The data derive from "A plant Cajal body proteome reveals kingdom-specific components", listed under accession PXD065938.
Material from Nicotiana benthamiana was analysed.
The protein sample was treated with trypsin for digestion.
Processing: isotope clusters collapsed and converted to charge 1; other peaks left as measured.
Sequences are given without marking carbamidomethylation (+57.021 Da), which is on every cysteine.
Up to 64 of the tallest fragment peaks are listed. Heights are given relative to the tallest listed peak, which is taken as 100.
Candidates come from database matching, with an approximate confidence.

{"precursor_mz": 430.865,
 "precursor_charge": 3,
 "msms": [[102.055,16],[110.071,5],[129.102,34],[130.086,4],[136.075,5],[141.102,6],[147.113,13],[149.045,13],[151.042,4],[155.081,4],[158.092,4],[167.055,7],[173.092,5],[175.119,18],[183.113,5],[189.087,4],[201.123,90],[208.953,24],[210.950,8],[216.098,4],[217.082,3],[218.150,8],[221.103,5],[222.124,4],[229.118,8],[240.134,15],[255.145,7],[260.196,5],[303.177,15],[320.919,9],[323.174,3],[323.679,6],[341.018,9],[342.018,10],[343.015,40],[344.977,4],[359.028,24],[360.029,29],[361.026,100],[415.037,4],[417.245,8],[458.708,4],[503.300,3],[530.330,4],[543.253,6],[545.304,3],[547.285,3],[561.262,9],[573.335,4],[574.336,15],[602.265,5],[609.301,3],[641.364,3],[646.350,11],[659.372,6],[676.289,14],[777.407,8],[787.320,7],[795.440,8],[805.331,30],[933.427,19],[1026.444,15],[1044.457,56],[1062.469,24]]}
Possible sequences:
1. DLEKEDEEQR 0.99
Mods: none
Elemental formula: C51H83N15O24
Theoretical neutral mass: 1289.5735 Da
Matched intensity: 38%
Bonds covered: 7 of 9
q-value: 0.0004
Fragment assignments:
102.06 → Imm-E
158.09 → y(1)-NH3
175.12 → y(1)
201.12 → a(2)
229.12 → b(2)
303.18 → y(2)
458.71 → y(7)-NH3++
543.25 → y(4)-H2O
561.26 → y(4)
676.29 → y(5)
787.32 → y(6)-H2O
805.33 → y(6)
933.43 → y(7)
1044.46 → y(8)-H2O
1062.47 → y(8)